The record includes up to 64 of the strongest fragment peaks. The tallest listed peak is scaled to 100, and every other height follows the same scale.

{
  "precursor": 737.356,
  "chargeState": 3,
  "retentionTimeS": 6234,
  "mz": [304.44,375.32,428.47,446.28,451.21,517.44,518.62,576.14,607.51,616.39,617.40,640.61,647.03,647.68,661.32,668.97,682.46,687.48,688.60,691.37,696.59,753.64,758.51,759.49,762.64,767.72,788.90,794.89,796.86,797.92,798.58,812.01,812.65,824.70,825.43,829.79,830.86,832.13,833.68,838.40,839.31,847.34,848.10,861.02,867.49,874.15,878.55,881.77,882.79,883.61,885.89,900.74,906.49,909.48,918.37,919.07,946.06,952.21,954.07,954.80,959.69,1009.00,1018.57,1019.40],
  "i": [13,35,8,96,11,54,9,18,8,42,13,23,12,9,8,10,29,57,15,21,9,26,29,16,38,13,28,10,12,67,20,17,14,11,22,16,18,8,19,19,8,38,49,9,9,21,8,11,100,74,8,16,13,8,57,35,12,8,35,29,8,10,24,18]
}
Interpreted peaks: 375.32 (y3), 446.28 (y4), 517.44 (y5), 518.62 (y5 isotope), 616.39 (y6), 617.40 (y6 isotope), 647.03 (b12-H2O++), 687.48 (y7), 688.60 (y7 isotope), 691.37 (b13++), 758.51 (y8), 759.49 (y8 isotope), 762.64 (b15++), 797.92 (b16++), 847.34 (b17++), 867.49 (b7), 874.15 (b18-H2O++), 882.79 (b18++), 909.48 (b19-H2O++), 918.37 (b19++), 954.07 (b20++), 954.80 (y20++), 1018.57 (b21++)
Plausible peptides: {"[Acetyl]-MEPSHKDAETAAAAAAVAAAER": "98%"}
Intensity explained: 55%
Cleavages seen: 11 of 21
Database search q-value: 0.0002
Protein: Stum, mechanosensory transduction mediator homolog (STUM, F6S076)
Residues: 1-22
Taxon: Bos taurus
Observed mass: 2209.046 Da
Order taken from the database: M1-E2, P3-D7, A8-A13

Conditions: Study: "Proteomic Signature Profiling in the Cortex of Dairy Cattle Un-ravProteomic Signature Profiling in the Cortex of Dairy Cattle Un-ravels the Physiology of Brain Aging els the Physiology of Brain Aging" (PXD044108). Sample: Bos taurus. Sample details: material: brain cortex; health: healthy; treatment: aged (16-24 years). Digestion was done with trypsin. Data were collected with CID fragmentation on LTQ Orbitrap. The fragment scans are low resolution (about ±0.5 m/z).